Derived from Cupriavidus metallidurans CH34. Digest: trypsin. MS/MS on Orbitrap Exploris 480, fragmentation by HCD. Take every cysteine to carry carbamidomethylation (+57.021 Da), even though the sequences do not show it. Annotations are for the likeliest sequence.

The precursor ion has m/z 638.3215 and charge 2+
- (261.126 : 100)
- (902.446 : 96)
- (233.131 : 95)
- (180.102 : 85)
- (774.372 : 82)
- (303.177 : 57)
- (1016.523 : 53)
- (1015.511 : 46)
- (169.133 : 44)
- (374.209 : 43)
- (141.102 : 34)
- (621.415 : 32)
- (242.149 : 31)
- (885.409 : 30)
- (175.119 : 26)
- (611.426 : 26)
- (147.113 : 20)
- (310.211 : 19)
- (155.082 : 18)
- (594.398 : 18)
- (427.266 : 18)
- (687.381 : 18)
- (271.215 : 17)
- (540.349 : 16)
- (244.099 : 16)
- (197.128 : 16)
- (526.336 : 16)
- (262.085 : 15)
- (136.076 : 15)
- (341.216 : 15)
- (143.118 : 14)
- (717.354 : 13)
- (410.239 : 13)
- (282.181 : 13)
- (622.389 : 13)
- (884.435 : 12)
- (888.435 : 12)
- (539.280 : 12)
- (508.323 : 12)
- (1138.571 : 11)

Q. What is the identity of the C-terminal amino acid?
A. It is arginine (R).

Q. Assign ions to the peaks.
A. [(175.119, "y1"), (197.128, "b2-64"), (233.131, "a2"), (242.149, "LQ internal"), (261.126, "b2"), (303.177, "y3"), (310.211, "b3-64"), (374.209, "b3"), (717.354, "y7"), (774.372, "y8"), (884.435, "y9-18"), (885.409, "y9-17"), (902.446, "y9"), (1015.511, "y10"), (1016.523, "y10 M+1")]

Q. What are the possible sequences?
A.
1. M[Oxidation]LLQGGELDGAR, 0.99